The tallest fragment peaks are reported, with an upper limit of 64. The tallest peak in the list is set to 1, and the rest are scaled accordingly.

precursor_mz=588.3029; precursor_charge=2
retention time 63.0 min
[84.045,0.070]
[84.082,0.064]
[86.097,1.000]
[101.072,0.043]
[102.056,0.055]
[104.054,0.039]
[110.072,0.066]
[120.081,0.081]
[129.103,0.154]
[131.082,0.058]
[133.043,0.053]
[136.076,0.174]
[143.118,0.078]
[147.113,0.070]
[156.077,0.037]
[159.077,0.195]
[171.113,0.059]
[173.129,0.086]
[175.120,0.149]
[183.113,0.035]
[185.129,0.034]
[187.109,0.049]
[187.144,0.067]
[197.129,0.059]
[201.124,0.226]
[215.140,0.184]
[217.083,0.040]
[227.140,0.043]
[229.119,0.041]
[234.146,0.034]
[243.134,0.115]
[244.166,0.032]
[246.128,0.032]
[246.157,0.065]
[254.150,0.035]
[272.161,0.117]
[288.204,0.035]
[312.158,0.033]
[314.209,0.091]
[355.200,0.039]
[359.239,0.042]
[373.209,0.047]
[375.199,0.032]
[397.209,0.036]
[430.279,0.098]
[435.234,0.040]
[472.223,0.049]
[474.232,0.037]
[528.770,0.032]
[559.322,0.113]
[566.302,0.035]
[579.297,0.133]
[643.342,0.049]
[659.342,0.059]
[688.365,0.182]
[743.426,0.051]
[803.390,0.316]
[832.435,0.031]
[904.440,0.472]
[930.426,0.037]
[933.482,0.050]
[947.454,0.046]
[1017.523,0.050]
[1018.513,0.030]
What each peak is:
175.120	y1
288.204	y2
359.239	y3
430.279	y4
559.322	y5
688.365	y6
803.390	y7
904.440	y8
1017.523	y9
159.077	b2
272.161	b3
373.209	b4
528.770	y10-H2O²⁺
254.150	b3-H2O
355.200	b4-H2O
131.082	a2
244.166	a3
579.297	parent-H2O²⁺
143.118	GL-CO internal
171.113	GL internal
185.129	AI internal
187.144	LT-CO internal
197.129	LT-H2O internal
215.140	LT internal
217.083	TD internal
84.045	imm E-H2O
86.097	imm L/I
102.056	imm E
Top candidate: TGLTDEEAAIR
Assignment confidence: near certain, 99%
Modified residues: none | Elemental formula: C48H82N14O20 | Calculated mass: 1174.5830 Da | Mass error: +7.0 ppm | Explained intensity: 63% | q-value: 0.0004 | Source protein: Sodium/potassium-transporting ATPase subunit alpha (NEMVEDRAFT_v1g186331, A7S6M1) | Residues: 89-99 | Taxon: Nematostella vectensis | Order not fixed by the main ion series: T1-G2

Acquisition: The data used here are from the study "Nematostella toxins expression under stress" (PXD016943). Taxonomy: Nematostella vectensis. Digested with trypsin. The fragmentation method was HCD, and the measurements were made on Q Exactive.